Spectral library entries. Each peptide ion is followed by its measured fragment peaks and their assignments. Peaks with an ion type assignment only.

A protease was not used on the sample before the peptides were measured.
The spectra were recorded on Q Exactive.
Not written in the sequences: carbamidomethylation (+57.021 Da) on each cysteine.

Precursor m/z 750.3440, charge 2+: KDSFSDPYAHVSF
166.09/89 (y1)
187.11/502 (int VS)
209.10/81 (int AH)
209.14/126 (int HV-28)
226.12/105 (b2-18)
237.13/193 (int HV)
244.13/128 (b2)
253.12/103 (y2)
313.15/86 (b3-18)
331.16/75 (b3)
469.22/129 (int PYAH)
489.25/166 (y4)
560.28/79 (y5)
568.29/168 (int PYAHV)
574.75/403 (b10^2+)
655.32/81 (int PYAHVS)
662.28/96 (b6-18)
667.80/70 (b12^2+)
680.29/455 (b6)
820.40/259 (y7)
940.40/140 (b8)
993.43/132 (b9-18)
1011.44/999 (b9)
1148.51/136 (b10)
1371.59/74 (y12)
Certainty: 0.99